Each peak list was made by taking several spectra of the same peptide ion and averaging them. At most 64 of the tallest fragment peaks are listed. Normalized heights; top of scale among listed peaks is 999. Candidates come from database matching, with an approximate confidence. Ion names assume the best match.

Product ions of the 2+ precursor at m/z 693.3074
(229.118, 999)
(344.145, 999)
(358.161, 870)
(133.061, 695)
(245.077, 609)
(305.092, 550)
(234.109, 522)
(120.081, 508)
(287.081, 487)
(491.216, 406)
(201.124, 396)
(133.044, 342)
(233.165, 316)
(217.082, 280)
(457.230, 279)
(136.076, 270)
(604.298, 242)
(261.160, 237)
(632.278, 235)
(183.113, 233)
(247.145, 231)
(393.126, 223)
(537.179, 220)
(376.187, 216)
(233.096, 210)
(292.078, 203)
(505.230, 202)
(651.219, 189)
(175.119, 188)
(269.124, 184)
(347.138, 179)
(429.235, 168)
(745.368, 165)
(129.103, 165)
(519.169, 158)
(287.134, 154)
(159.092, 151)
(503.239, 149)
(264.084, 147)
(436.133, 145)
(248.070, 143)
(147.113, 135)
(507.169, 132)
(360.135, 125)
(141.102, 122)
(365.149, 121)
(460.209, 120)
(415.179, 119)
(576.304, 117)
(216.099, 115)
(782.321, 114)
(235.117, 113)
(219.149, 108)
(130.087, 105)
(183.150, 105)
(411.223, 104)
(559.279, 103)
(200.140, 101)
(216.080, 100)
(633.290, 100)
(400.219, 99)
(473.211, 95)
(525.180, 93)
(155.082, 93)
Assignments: 120.08 (imm F), 133.04 (imm C(cam)), 133.06 (y1), 201.12 (a2), 216.10 (y2-H2O), 217.08 (y2-NH3), 229.12 (b2), 234.11 (y2), 287.08 (internal-GSC[Carbamidomethyl]-H2O), 305.09 (internal-GSC[Carbamidomethyl]), 344.15 (internal-DEV), 347.14 (y3-H2O), 358.16 (b3), 365.15 (y3), 376.19 (internal-EVF), 393.13 (internal-C[Carbamidomethyl]MT), 429.24 (a4), 436.13 (internal-GSC[Carbamidomethyl]M), 457.23 (b4), 491.22 (internal-DEVF), 507.17 (y4-H2O), 525.18 (y4), 576.30 (a5), 604.30 (b5), 651.22 (y6-H2O), 782.32 (y7)
Sequence: IDEVFIGSC[Carbamidomethyl]MTN - 99%
Mods: carbamidomethylation on C9 | Calculated mass: 1384.6003 Da | Share of listed intensity explained: 59% | Species: Escherichia coli | Order taken from the database: I1-D2, I6-S8

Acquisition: The sample under study is from Escherichia coli. Fragmentation: HCD.